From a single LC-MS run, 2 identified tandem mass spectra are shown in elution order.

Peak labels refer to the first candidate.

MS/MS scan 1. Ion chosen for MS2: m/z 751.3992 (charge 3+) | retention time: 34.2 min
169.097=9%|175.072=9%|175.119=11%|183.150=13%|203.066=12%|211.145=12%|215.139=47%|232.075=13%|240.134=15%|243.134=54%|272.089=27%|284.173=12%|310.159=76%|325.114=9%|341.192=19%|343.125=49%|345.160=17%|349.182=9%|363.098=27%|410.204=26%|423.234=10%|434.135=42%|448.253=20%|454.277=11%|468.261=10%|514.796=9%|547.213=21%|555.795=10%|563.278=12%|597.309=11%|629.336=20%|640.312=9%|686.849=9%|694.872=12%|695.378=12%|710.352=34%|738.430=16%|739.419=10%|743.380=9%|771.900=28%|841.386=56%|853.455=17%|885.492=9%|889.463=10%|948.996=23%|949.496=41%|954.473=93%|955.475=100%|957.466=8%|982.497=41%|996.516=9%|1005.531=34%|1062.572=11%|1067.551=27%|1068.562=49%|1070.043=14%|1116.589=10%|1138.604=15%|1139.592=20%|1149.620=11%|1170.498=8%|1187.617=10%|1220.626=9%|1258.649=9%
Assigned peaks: 243.13 is b2, 215.14 is a2, 949.50 is y15++ isotope, 982.50 is y9, 1005.53 is y16++, 771.90 is y14++, 949.00 is y15++, 629.34 is y11++, 341.19 is y3, 853.46 is y8, 738.43 is y7, 1070.04 is y17++, 284.17 is y2, 597.31 is ELK(bio) internal, 454.28 is y4, 555.80 is y10++, 640.31 is K(bio)GID internal, 686.85 is y12++, 743.38 is y13++, 996.52 is y16-H2O++
Likeliest peptide: IELK(bio)GIDFKEDGNILGHK
Conf.: 90%
Mods: biotinylation on K4
Formula: C101H162N26O30S
Calculated mass: 2251.1671 Da
Backbone bonds with an ion: 14 of 17
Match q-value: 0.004

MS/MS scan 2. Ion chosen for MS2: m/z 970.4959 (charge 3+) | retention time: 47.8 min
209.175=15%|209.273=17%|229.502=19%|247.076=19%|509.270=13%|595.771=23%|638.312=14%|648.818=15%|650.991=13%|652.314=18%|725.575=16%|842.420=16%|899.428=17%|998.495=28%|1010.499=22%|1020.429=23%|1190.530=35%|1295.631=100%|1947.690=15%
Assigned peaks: 1295.63 is y13, 1190.53 is b12, 998.50 is y10, 1020.43 is b10, 247.08 is b2, 899.43 is y9, 842.42 is y8, 638.31 is y6, 509.27 is y5
Likeliest peptide: N(deam)MITGTSQADVALLVVPAEVGGFEGAFSK
Conf.: 85%
Other contenders: something else 15%
Mods: deamidation on N1
Formula: C129H205N31O43S
Calculated mass: 2908.4528 Da
Backbone bonds with an ion: 9 of 28
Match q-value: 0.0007

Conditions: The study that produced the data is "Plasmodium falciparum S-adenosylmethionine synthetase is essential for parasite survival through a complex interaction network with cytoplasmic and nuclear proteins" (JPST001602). Sample details: organism: Plasmodium falciparum; strain: NF54; extract: streptavidin pull-down of biotinylated proteins; method: nanoLC-MS/MS Orbitrap Exploris 480 DDA positive mode. Proteins were cut into peptides with trypsin. The fragments were produced by HCD.